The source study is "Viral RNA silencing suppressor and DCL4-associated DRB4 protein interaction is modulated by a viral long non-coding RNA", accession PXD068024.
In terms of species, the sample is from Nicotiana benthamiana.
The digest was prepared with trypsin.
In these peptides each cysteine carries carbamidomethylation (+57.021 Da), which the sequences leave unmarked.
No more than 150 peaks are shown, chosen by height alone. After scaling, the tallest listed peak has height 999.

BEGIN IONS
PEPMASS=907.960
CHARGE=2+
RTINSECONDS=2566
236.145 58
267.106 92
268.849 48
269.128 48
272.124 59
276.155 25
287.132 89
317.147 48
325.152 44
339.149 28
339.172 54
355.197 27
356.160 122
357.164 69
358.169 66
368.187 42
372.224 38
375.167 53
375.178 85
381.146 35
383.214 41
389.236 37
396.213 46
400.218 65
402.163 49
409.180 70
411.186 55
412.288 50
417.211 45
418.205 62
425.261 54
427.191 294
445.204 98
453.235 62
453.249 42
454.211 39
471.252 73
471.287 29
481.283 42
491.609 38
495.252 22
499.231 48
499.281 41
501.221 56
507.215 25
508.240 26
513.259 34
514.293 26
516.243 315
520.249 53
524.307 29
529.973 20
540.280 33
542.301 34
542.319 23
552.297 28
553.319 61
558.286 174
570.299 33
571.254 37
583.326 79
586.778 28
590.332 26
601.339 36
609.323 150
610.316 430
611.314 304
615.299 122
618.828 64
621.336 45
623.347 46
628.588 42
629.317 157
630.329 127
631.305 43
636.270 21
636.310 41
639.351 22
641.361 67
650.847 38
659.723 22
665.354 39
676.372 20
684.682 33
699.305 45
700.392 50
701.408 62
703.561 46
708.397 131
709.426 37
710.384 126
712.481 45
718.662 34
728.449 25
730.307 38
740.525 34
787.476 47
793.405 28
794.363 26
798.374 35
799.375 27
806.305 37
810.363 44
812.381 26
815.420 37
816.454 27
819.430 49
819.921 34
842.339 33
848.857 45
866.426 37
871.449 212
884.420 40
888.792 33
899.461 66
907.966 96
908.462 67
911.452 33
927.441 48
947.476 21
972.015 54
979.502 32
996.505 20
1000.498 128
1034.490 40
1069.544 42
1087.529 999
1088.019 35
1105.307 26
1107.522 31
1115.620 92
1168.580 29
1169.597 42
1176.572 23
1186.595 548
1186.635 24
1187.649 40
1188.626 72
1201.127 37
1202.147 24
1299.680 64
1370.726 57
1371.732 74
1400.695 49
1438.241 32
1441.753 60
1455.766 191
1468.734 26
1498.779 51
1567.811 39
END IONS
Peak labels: y9 = 1087.53, y10 = 1186.60, b7 = 516.24, b6-H2O = 427.19, y7 = 871.45, b8 = 629.32, y5 = 609.32, y6 = 708.40, y8 = 1000.50, b9-H2O = 710.38, b5-H2O = 356.16, b6 = 445.20, precursor++ = 907.97, int. ASGA = 287.13, y12 isotope = 1371.73, precursor++ isotope = 908.46, precursor-NH3++ = 899.46, y11 = 1299.68, y13 = 1441.75, y12 = 1370.73, y14 = 1498.78, b4 = 317.15, a6 = 417.21, y15-H2O = 1567.81, b10 = 815.42, y3 = 389.24, y16-H2O++ = 819.92, b12 = 1107.52, y10-H2O = 1168.58, y15++ = 793.41, y4 = 552.30, y2 = 276.16
Likeliest peptide: ASASGAALVSEYVGYLEK
Confidence: 0.99
Lower-ranked matches: none found
Mods: none
Intensity explained: 41%
Cleavages seen: 14 of 17
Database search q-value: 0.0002
Neutral mass: 1813.905 Da
Residues the ladder does not order: A1-A3, E17-K18